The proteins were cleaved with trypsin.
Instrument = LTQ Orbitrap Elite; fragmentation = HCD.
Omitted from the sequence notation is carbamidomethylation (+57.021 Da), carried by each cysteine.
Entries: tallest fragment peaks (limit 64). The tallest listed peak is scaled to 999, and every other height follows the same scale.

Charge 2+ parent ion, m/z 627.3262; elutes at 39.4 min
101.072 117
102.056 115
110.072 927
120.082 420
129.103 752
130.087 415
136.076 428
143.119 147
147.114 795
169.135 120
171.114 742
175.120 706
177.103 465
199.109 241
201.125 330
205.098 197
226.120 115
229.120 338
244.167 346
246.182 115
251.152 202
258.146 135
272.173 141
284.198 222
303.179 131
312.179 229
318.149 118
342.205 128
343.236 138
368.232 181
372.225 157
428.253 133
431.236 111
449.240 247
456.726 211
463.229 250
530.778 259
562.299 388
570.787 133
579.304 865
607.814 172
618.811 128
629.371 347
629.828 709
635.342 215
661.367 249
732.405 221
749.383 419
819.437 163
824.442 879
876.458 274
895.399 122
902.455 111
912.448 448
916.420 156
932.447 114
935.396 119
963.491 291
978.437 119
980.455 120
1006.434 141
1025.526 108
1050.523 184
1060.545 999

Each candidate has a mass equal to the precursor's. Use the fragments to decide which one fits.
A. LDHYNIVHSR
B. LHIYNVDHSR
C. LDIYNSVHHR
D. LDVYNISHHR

C. b and y ions matched in the spectrum: 4 for A, 3 for B, 11 for C and 6 for D.

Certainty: confident, 99%
What each peak is: 175.120 y1, 312.179 y2, 449.240 y3, 635.342 y5, 749.383 y6, 912.448 y7, 456.726 y7 2+, 1025.526 y8, 570.787 y9 2+, 229.120 b2, 342.205 b3, 463.229 b8-NH3 2+, 201.125 a2, 618.811 prec-NH3 2+, 110.072 immonium H, 136.076 immonium Y